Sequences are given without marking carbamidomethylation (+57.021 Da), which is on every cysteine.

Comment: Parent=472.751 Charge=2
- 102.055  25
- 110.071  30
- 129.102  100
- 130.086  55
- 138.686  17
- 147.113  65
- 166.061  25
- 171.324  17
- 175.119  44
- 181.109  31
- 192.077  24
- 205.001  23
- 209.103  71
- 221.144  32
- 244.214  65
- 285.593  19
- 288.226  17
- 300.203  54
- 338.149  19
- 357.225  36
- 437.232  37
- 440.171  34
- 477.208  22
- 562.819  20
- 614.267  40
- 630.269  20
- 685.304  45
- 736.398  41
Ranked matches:
1. AHYQNAIK	confident
Modified residues: none | Calculated monoisotopic mass: 943.4876 Da | Cleavages seen: 5 of 7 | Source protein: sphinganine-1-phosphate aldolase (EHI_039350, C4M8C7) | Protein positions: 177-184 | Species: Entamoeba histolytica | Observed mass: 943.487 Da
Annotated peaks:
mz,ion
110.071,H immonium
129.102,y1-H2O
130.086,y1-NH3
147.113,y1
181.109,a2
209.103,b2
437.232,y7(2+)
477.208,int. YQNA
614.267,b5
685.304,b6
736.398,y6

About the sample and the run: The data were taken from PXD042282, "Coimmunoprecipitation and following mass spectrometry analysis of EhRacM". Sample: Entamoeba histolytica HM-1:IMSS. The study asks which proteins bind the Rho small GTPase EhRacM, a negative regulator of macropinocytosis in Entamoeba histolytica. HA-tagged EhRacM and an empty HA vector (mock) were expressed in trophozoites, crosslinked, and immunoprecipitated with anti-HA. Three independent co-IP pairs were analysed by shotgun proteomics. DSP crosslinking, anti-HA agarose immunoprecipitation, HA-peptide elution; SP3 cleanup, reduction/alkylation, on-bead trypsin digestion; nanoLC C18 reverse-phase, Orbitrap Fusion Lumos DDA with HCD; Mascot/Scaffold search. Recorded for this sample: strain: HM-1:IMSS; material: trophozoites; genotype: HA-EhRacM overexpression; treatment: DSP crosslinking; medium: BIS medium; extract: anti-HA co-immunoprecipitation eluate. The sample was digested using trypsin. Recorded on Orbitrap Fusion Lumos.